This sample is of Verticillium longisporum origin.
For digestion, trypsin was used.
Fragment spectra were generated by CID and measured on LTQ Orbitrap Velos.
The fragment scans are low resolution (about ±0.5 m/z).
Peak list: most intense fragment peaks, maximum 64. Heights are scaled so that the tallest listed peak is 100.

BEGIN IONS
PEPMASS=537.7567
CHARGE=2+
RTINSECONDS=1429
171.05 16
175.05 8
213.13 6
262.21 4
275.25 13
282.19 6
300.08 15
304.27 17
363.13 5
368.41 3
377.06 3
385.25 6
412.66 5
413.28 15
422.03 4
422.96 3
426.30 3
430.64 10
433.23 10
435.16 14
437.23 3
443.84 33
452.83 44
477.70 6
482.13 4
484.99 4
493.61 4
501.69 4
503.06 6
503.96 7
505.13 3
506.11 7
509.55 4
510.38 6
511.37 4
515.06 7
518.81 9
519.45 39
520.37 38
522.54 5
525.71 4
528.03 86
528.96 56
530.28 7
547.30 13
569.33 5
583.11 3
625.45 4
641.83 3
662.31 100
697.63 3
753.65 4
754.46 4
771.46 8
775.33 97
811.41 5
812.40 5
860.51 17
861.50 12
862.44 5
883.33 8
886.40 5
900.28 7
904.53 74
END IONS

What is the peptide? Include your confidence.
GIELDNEER
Match confidence: 99%
Next best: none

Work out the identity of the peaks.
171.05 -> b2 | 175.05 -> y1 | 282.19 -> b3-H2O | 300.08 -> b3 | 304.27 -> y2 | 413.28 -> b4 | 433.23 -> y3 | 452.83 -> y7^2 | 510.38 -> b5-H2O | 530.28 -> y4-NH3 | 547.30 -> y4 | 625.45 -> b6-NH3 | 662.31 -> y5 | 771.46 -> b7 | 775.33 -> y6 | 883.33 -> b8-NH3 | 886.40 -> y7-H2O | 900.28 -> b8 | 904.53 -> y7

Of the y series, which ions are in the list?
y1, y2, y3, y4, y5, y6 and y7.

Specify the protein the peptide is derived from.
Amine oxidase domain-containing protein (BN1708_007228, A0A0G4MRK6), residues 414 to 422 (not unique: other genes encoding it, 4).

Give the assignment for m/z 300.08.
You are looking at b3 at m/z 300.08, which corresponds to the first 3 residues (GIE), charge 1+.

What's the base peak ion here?
m/z: 662.31 | Ion: y5 | Description: the last 5 residues (DNEER), charge 1+